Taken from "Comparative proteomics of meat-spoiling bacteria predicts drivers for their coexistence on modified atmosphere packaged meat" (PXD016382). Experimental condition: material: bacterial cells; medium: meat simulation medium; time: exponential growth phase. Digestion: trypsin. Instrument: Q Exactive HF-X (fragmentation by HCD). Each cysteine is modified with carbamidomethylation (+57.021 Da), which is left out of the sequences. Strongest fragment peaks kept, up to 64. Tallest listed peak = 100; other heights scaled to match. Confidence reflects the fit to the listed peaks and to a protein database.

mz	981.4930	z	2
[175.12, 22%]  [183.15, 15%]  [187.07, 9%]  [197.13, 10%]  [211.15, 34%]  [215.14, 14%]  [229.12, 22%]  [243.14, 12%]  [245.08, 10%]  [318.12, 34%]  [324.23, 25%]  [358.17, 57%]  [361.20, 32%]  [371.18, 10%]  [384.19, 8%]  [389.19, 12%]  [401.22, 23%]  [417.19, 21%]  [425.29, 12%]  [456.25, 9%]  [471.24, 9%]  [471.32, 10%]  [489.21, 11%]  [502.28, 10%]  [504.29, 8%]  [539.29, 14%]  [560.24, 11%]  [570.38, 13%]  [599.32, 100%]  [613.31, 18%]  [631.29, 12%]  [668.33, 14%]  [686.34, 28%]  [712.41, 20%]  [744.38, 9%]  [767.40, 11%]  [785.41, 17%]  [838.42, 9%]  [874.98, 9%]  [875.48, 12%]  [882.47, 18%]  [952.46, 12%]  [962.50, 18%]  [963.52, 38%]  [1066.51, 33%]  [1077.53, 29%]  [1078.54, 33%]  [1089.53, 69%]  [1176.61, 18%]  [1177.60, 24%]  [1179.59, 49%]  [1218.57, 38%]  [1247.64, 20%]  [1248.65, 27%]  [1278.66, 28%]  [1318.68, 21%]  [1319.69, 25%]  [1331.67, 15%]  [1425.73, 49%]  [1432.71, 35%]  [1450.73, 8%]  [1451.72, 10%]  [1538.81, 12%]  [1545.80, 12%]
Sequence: EGMVITIEPMINTGDWR
Probability correct: 99%
Lower-ranked matches: none in contention
Mods: none; Formula: C85H136N22O27S2; Monoisotopic mass: 1960.9387 Da; Explained intensity: 23%
Peaks accounted for:
ion	m/z
y1	175.12
y2	361.20
y9	1089.53
y10	1218.57
y11	1331.67
y12	1432.71
y13	1545.80
b2	187.07
b3	318.12
b4	417.19
b6-18	613.31
a4	389.19
Likely also present: LTPLIFVINNNGYTVER [z=2] - b2 215.14, y4 504.29, y8 952.46, y9 1066.51, y10 1179.59, y11 1278.66, y12 1425.73, y13 1538.81